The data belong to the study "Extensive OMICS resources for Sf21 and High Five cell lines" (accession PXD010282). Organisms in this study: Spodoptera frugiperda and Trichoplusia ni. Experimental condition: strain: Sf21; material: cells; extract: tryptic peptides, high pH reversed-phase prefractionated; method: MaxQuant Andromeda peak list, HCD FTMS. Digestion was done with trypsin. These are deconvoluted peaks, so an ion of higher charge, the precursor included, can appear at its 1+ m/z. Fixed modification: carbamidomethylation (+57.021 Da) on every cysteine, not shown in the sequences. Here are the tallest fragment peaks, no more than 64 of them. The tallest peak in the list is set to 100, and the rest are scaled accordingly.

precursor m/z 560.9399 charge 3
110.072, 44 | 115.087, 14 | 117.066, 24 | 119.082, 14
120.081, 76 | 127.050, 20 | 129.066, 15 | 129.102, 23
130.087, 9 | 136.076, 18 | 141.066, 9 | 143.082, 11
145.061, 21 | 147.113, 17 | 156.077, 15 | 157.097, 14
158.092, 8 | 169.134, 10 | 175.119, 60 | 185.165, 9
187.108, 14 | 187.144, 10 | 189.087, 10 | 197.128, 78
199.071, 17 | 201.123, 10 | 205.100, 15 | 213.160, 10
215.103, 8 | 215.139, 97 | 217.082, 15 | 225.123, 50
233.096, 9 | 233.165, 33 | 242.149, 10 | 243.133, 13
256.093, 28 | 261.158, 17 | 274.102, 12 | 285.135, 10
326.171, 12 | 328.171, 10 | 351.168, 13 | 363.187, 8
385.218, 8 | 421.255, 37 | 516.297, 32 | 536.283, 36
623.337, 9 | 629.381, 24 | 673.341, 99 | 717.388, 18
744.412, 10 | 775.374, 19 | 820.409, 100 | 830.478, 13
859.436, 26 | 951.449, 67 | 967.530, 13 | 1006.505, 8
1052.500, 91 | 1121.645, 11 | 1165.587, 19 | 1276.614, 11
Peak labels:
110.07: imm(H)
117.07: int GS-CO
120.08: imm(F)
127.05: int GS-H2O
145.06: int GS
158.09: y1-NH3
175.12: y1
189.09: int SE-CO
199.07: int SE-H2O
205.10: int TM-CO
215.14: a2
217.08: int SE
225.12: b2-H2O
233.10: int TM
243.13: b2
256.09: int GSE-H2O
274.10: int GSE
285.14: int FH
328.17: y5-H2O^2
421.26: y3
536.28: y4
673.34: y5
820.41: y6
951.45: y7
1052.50: y8
1165.59: y9
1276.61: y10-H2O
Proposed peptide: ELGSELTMFHDFVR (prob. 99%)
Formula: C75H113N19O23S | Theoretical neutral mass: 1679.7977 Da | Precursor mass error: +0.1 ppm | Share of listed intensity explained: 63%